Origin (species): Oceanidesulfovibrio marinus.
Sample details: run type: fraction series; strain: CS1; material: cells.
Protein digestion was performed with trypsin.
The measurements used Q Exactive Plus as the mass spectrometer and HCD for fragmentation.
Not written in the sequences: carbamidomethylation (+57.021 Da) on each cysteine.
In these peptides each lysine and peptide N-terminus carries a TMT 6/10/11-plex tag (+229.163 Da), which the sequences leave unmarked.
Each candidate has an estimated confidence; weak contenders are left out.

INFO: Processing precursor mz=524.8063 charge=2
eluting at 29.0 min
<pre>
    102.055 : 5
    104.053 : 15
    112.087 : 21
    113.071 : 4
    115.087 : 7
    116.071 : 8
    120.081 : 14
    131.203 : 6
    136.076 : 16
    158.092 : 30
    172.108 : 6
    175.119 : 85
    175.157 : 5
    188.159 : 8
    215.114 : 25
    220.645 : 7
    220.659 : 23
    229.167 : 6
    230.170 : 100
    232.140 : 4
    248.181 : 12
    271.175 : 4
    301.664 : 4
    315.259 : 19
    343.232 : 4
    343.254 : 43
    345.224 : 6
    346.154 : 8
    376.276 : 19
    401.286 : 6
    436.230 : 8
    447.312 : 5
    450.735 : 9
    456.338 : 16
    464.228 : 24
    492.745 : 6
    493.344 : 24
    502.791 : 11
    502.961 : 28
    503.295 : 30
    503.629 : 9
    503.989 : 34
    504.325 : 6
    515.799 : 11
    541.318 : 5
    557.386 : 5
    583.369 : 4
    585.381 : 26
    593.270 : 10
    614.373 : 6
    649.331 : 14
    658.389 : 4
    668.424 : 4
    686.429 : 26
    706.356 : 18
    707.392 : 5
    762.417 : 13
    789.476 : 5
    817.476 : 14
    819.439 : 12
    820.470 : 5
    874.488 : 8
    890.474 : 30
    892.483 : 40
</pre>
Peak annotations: 175.119 is y1 +R; 232.140 is y2 +G; 593.270 is y5 +M[Oxidation]VD; 706.356 is y6 +L; 343.254 is b1 +I; 456.338 is b2 +L; 817.476 is b5 +M[Oxidation]VD; 874.488 is b6 +G; 158.092 is y1-NH3; 215.114 is y2-NH3; 315.259 is a1; 789.476 is a5; 515.799 is parent-H2O++; 104.053 is M immonium; 112.087 is R-NH3 immonium; 230.170 is whole tag
Match: ILM[Oxidation]VDGR 0.90
Molecular formula: C42[13C]4H82N11[15N]O13S; Theoretical neutral mass: 1047.5950 Da; Intensity explained: 43%; Cleavages seen: 4 of 6; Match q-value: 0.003; Protein: Uncharacterized protein (E8L03_20605, A0ABX6NKF5); Precursor neutral mass: 1047.598 Da